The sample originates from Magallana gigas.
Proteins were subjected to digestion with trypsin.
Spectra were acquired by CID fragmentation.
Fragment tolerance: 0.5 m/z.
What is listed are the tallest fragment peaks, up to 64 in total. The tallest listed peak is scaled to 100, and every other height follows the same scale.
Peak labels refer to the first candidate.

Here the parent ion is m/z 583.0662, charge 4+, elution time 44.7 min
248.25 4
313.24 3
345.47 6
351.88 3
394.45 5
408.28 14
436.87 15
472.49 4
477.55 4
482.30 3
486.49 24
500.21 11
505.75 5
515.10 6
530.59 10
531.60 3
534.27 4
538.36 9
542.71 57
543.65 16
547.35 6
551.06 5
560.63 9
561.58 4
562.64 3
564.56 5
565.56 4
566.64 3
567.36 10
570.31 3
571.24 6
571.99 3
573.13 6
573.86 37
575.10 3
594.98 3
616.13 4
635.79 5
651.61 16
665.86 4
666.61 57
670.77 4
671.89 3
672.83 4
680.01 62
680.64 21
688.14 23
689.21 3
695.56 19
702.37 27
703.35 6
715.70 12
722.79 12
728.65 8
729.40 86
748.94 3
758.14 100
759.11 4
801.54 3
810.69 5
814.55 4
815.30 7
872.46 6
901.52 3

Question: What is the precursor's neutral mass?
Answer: 2328.236 Da, found by subtracting 1.00728 from the m/z and multiplying the difference by 4.

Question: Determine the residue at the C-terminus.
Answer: That is lysine (K).

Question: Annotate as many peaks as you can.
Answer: {"y_12++": 651.61, "y_13++ +G": 680.01, "y_14++ +V": 729.40, "y_15++ +G": 758.14, "y_21+++": 715.70, "b_7": 702.37, "b_8 +I": 815.30, "b_8++": 408.28, "b_9 +G": 872.46, "b_9++": 436.87, "b_12++ +VGI": 571.24, "b_13++ +E": 635.79, "b_10++ or y_14+++": 486.49, "b_7 iso1": 703.35}

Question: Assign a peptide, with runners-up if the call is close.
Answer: NAKYPGAIGVGIEGPKEATIDTK - secure